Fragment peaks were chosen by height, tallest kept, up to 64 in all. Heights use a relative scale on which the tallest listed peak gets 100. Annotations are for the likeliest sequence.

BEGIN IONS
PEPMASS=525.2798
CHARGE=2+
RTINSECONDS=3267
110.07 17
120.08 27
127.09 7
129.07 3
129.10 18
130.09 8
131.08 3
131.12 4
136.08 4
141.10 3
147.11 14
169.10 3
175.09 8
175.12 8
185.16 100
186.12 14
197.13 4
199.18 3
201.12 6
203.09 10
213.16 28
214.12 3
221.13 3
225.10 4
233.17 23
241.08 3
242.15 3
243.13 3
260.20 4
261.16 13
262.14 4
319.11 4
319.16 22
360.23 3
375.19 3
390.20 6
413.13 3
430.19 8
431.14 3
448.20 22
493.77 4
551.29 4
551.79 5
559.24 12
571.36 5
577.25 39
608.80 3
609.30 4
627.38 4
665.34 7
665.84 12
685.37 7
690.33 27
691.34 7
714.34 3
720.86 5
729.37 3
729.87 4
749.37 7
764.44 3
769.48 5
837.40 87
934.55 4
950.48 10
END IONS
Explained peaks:
* 120.08 = Imm-F
* 129.10 = y1-H2O
* 130.09 = y1-NH3
* 147.11 = y1
* 185.16 = a2
* 213.16 = b2
* 233.17 = internal IF-CO
* 243.13 = internal IE
* 261.16 = internal IF
* 262.14 = y2
* 319.16 = y3
* 360.23 = b3
* 390.20 = internal FIE
* 430.19 = y4-H2O
* 431.14 = internal EEGD
* 448.20 = y4
* 559.24 = y5-H2O
* 577.25 = y5
* 690.33 = y6
* 837.40 = y7
* 950.48 = y8
Top candidate: VIFIEEGDK
Match confidence: 99%
Competing matches: -
PTMs: none
Share of listed intensity explained: 68%
Organism: Dehalobacter restrictus
Likely co-fragmented peptide: IREEGEQATFETGVHGIHPELIR, 5+, precursor 524.47. Ions: y1 175.12, y5 627.38, b6 714.34, y6 764.44, y8 934.55

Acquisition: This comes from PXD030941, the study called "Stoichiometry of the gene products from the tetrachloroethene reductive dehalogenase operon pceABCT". The sample is from Dehalobacter restrictus. Proteins were cut into peptides with trypsin. The measurements used Orbitrap Exploris 480 as the mass spectrometer and HCD for fragmentation.